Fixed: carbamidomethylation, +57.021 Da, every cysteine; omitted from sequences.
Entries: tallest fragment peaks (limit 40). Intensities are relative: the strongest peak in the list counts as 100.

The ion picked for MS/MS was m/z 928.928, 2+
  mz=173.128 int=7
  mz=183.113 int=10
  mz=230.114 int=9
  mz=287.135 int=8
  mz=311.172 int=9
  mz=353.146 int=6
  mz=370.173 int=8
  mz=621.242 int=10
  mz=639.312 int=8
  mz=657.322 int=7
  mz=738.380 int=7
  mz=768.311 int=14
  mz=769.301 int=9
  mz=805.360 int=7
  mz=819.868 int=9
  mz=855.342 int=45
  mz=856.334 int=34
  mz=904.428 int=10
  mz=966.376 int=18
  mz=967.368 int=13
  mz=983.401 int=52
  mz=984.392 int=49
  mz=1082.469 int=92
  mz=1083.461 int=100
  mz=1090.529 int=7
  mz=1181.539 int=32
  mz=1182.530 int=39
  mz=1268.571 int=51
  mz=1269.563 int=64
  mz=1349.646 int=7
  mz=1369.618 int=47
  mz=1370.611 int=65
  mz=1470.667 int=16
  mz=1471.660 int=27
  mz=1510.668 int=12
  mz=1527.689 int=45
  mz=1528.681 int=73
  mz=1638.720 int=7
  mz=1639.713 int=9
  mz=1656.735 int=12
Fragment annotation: [(1083.461, "y9"), (1528.681, "y14"), (1370.611, "y12"), (1269.563, "y11"), (984.392, "y8"), (855.342, "y7"), (1182.530, "y10"), (1471.660, "y13"), (966.376, "y8-H2O"), (768.311, "y6"), (967.368, "y8-NH3"), (1656.735, "y15"), (1510.668, "y14-H2O"), (621.242, "y5"), (183.113, "b2-H2O"), (1639.713, "y15-NH3"), (819.868, "y15-H2O++"), (230.114, "internal-TQ"), (311.172, "b3-H2O"), (287.135, "internal-TQG"), (1638.720, "y15-H2O"), (657.322, "b7-H2O"), (173.128, "a2")]
Best hit: VTQGTTSVVQ[Deamidated]SFNRGDC [55%]; else VTQGTTSVVQSFN[Deamidated]RGDC [30%]
Measured neutral mass: 1855.841 Da

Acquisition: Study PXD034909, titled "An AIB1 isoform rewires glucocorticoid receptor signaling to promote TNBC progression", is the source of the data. organism=Homo sapiens. The study examines alternative splicing of the NCOA3/AIB1 coactivator and identifies a murine isoform lacking exon 5 (AIB1∆5). The isoform was expressed in HEK-293T cells, immunoprecipitated with an AIB1 antibody and analysed by mass spectrometry to map its N-terminal start site. Experimental condition: strain: HEK-293T; material: cells; genotype: transient overexpression of murine AIB1 exon 5 skipped isoform (AIB1∆5); time: 24 h after transfection; treatment: pull-down with anti-AIB1 antibody; extract: AIB1 immunoprecipitate. The sample was digested using trypsin. MS2 spectra: HCD, acquired on Orbitrap Fusion Lumos.